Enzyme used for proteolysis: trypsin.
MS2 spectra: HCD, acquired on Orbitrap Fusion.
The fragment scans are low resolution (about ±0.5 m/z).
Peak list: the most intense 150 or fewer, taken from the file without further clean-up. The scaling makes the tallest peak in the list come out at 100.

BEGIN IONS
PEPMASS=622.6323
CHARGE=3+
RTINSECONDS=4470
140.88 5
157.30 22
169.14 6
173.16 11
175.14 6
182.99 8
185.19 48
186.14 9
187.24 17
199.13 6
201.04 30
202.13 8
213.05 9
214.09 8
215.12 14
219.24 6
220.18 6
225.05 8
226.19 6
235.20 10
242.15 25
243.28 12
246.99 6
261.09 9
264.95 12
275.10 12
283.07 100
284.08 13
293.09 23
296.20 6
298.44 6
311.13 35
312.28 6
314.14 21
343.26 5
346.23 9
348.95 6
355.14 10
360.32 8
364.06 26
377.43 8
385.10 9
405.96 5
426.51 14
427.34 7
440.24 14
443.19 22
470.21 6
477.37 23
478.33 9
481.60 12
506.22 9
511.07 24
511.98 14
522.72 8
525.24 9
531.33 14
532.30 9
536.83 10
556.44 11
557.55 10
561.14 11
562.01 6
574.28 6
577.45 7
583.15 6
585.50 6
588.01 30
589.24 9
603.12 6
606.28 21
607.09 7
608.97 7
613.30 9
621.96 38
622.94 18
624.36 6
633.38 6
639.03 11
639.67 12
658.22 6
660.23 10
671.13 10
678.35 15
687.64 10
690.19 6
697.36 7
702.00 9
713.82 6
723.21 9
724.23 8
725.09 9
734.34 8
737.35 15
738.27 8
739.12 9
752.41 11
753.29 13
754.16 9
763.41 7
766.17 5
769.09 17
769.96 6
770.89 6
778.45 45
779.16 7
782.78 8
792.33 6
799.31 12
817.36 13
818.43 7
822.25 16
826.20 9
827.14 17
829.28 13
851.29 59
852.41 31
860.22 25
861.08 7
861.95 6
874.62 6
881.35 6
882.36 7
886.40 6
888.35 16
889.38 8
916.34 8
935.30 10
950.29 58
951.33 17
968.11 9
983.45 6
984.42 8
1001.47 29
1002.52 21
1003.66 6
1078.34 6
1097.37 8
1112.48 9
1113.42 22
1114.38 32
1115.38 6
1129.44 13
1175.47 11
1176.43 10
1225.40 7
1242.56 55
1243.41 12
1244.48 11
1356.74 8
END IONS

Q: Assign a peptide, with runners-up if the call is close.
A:
1. FYEAIEYVNMEMAKK	firm

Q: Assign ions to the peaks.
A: y2 275.10; a2 283.07; b2-H2O 293.09; b2 311.13; y3 346.23; y7(2+) 426.51; b3 440.24; y4 477.37; y4 isotope 478.33; b4 511.07; y5 606.28; y5 isotope 607.09; y11(2+) 678.35; y12(2+) 713.82; y6 737.35; y6 isotope 738.27; b6 753.29; y13(2+) 778.45; y7 851.29; y7 isotope 852.41; y14(2+) or b14(2+) 860.22; b7 916.34; y8 950.29; y8 isotope 951.33; y9 1113.42; b9 1129.44; y10 1242.56; y10 isotope 1243.41